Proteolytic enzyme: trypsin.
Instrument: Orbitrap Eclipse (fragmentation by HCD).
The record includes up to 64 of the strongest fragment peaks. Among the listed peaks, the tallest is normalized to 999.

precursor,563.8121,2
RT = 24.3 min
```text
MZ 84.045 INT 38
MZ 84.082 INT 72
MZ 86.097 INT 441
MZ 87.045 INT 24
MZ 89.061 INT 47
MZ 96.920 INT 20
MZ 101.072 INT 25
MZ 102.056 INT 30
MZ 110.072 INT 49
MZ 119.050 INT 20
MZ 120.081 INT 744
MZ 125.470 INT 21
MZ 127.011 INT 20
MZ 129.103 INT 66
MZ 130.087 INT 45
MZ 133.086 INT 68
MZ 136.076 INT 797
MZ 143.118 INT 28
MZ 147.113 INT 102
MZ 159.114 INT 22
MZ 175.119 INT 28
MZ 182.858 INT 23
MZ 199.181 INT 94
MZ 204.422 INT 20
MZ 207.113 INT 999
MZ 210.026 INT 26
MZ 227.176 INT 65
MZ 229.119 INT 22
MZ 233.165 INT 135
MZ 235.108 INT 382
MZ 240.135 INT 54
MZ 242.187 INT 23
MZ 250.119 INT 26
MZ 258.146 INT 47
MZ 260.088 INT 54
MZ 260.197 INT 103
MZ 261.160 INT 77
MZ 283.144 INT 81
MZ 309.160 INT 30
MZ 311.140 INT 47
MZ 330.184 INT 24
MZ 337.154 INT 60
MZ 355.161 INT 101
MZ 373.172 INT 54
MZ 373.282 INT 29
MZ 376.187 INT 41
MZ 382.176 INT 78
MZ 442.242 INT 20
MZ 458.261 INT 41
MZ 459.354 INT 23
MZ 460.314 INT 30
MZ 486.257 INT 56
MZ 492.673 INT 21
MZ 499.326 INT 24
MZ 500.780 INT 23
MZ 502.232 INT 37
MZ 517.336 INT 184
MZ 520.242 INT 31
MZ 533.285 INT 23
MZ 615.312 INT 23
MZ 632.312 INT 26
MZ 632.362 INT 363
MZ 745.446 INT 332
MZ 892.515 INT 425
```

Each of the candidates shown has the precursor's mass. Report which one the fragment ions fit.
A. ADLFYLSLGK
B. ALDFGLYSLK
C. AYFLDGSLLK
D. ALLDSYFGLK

Chosen: C (AYFLDGSLLK). b and y ion matches: 2 for A, 2 for B, 10 for C and 2 for D.

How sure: 99%
Ions assigned: {"y1": 147.11, "y2": 260.20, "y3": 373.28, "y4": 460.31, "y5": 517.34, "y6": 632.36, "y7": 745.45, "y8": 892.52, "b2": 235.11, "b3": 382.18, "y1-18": 129.10, "y1-17": 130.09, "y2-18": 242.19, "y5-18": 499.33, "a2": 207.11, "int LL-28": 199.18, "int LL": 227.18, "int LD": 229.12, "int FL-28": 233.17, "int GSL-18": 240.14, "int GSL": 258.15, "int DGS": 260.09, "int FL": 261.16, "int YF-28": 283.14, "int YF": 311.14, "int LDGS": 373.17, "int FLD": 376.19, "immonium K-17": 84.08, "immonium L/I": 86.10, "immonium F": 120.08, "immonium Y": 136.08}